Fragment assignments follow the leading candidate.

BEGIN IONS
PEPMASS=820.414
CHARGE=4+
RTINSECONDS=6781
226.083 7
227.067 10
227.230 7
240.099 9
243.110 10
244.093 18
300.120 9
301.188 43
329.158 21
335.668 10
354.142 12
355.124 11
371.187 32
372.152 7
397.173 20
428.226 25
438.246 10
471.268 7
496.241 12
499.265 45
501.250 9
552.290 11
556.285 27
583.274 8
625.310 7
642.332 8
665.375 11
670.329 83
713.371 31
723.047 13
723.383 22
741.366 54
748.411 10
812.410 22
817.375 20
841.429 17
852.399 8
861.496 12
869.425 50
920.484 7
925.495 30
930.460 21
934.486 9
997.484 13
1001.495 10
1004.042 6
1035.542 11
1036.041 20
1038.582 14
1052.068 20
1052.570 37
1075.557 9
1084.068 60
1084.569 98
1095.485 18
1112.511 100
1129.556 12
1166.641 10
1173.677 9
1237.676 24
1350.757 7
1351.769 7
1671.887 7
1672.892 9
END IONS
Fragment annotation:
243.110: AGN internal
244.093: QD internal
300.120: PSD internal
301.188: y3
329.158: b3
335.668: b7++
371.187: b8++
372.152: QQD internal
397.173: DPPS internal
428.226: b4
438.246: y4
471.268: a5
496.241: PPSDV internal
499.265: b5
552.290: y5
556.285: b6
583.274: PPSDVS internal
642.332: a7
665.375: y6
670.329: b7
713.371: a8
723.047: y20+++
723.383: y20+++ iso1
741.366: b8
748.411: y7-CH4SO
812.410: y7
841.429: a9
852.399: b9-NH3
861.496: y8-CH4SO
869.425: b9
925.495: y8
934.486: y17-H2O++
997.484: b10
1035.542: y19++
1036.041: y19++ iso1
1038.582: y9
1052.068: y20-CH4SO++
1052.570: y20-CH4SO++ iso1
1075.557: y20-NH3++
1084.068: y20++
1084.569: y20++ iso1
1095.485: b11-NH3
1112.511: b11
1166.641: y10
1173.677: y11-CH4SO
1237.676: y11
1350.757: y12
1351.769: y12 iso1
1671.887: y15
1672.892: y15 iso1
Best hit: RGDVAGNAQQDPPSDVSSFIAQIIM(+15.99)LNHPGK - firm
Share of listed intensity explained: 89%
Protein match: Elongation factor 1-alpha (eef1a1l3, Q7ZWA1)
Protein positions: 347-377
Organism: Danio rerio
Residues whose order the peaks leave open: R1-D3, P13-V16, S17-F19, P29-K31

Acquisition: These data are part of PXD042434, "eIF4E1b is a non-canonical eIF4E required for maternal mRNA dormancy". The sample was sourced from Danio rerio. Digestion: trypsin. The technique used to fragment the peptides was HCD.